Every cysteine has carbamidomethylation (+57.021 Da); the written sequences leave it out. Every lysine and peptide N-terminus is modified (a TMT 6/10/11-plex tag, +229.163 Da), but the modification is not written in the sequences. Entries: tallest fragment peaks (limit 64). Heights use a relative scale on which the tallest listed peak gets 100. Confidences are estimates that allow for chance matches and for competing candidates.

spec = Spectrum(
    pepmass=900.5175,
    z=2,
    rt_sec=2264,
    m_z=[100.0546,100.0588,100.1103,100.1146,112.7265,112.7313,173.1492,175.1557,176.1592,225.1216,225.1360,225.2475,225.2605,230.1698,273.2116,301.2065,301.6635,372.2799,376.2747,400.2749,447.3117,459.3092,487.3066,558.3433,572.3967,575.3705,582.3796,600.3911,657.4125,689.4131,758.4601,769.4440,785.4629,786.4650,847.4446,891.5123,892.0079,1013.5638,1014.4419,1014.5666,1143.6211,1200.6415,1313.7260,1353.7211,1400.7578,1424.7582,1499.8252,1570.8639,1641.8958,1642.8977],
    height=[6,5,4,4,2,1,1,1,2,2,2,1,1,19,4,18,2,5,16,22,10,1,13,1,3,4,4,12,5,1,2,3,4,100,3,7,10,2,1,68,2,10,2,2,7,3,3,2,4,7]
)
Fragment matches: 230.1698 -> tag ion | 273.2116 -> a1 | 301.2065 -> b1 | 372.2799 -> a2 | 376.2747 -> y1 | 400.2749 -> b2 | 447.3117 -> y2 | 459.3092 -> a3 | 487.3066 -> b3 | 558.3433 -> y3-17 | 572.3967 -> a4 | 575.3705 -> y3 | 582.3796 -> b4-18 | 600.3911 -> b4 | 657.4125 -> b5 | 689.4131 -> y4 | 769.4440 -> y5-17 | 891.5123 -> prec-18^2 | 892.0079 -> prec-17^2 | 1014.5666 -> b8 | 1143.6211 -> y8 | 1200.6415 -> y9 | 1313.7260 -> y10 | 1353.7211 -> b11 | 1400.7578 -> y11 | 1424.7582 -> b12 | 1499.8252 -> y12
Best hit: AVSLGELDPNQAK (0.90) or AVSLGLEDPNQAK (0.05)
The peaks leave doubt about the order of one residue pair.
Modified residues: only the fixed ones; Formula: C73[13C]8H136N18[15N]2O25; Calculated monoisotopic mass: 1799.0195 Da; Mass error: +0.5 ppm; Bond coverage: 10 of 12

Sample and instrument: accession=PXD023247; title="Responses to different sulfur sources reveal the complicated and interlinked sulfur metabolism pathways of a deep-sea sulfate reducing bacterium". Organism: Oceanidesulfovibrio marinus. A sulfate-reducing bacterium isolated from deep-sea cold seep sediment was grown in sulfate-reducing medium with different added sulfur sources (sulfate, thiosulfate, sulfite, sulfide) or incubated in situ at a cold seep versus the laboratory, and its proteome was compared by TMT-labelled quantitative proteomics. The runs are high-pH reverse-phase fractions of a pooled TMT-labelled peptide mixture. Recorded for this sample: run type: fraction series; strain: CS1; material: cells. Peptides were produced with trypsin as the protease. Instrument used: Q Exactive Plus. Fragmentation used: HCD.